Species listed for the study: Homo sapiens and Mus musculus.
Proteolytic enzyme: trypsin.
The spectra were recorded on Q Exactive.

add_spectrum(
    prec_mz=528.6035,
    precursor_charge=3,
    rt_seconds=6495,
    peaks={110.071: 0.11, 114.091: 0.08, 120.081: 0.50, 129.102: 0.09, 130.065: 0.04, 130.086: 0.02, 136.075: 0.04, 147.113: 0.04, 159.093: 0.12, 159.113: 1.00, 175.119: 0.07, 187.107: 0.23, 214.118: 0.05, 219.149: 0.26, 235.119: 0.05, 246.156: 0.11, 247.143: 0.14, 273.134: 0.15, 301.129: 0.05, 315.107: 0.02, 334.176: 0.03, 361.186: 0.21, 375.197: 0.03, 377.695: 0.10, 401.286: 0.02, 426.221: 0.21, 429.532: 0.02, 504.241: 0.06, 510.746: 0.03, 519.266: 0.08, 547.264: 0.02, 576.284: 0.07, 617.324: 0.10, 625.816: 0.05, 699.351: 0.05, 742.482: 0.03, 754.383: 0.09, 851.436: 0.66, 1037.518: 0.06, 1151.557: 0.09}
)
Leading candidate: SVFVNWPHLEEAR (99%)
Modifications: none
Chemical formula: C73H106N20O20
Protein match: 5'-3' exoribonuclease 1 (XRN1, Q8IZH2)
Location: 714-726
Residues the ladder does not order: S1-V2
Fragment matches:
* 110.071 = imm H
* 120.081 = imm F
* 159.093 = imm W
* 159.113 = a2
* 175.119 = y1
* 187.107 = b2
* 214.118 = internal VN
* 219.149 = internal VF-CO
* 235.119 = internal PH
* 246.156 = y2
* 247.143 = internal VF
* 273.134 = internal NW-CO
* 301.129 = internal NW
* 334.176 = b3
* 361.186 = internal FVN
* 375.197 = y3
* 377.695 = y6^2+
* 426.221 = y7^2+
* 504.241 = y4
* 510.746 = y8-NH3^2+
* 519.266 = y8^2+
* 547.264 = internal FVNW
* 576.284 = y9^2+
* 617.324 = y5
* 625.816 = y10^2+
* 699.351 = y11^2+
* 754.383 = y6
* 851.436 = y7
* 1037.518 = y8
* 1151.557 = y9